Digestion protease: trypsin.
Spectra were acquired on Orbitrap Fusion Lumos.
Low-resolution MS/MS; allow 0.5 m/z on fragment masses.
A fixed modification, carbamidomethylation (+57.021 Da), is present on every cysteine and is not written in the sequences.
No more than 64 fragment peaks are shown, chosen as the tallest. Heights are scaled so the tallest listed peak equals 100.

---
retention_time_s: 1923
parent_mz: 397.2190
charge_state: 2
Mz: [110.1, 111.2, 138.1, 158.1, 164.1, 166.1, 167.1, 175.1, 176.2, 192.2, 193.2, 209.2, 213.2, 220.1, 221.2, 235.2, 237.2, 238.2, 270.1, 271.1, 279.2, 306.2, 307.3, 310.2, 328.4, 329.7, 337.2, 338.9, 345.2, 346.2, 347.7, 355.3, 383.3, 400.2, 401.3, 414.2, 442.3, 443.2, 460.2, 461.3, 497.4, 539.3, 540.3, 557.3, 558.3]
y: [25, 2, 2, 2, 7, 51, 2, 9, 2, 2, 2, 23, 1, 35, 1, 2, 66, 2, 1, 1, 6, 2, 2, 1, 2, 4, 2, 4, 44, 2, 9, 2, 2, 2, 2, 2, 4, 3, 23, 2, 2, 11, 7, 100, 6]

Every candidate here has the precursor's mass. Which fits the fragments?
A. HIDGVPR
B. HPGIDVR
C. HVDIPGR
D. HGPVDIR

Candidate C, HVDIPGR. How many b and y ions does each candidate match? 3 for A, 4 for B, 9 for C and 3 for D.

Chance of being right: 95%
Marked peaks:
  175.1 y1
  209.2 a2
  237.2 b2
  279.2 y5^2
  442.3 y4
  539.3 y5-H2O
  557.3 y5
  558.3 y5 M+1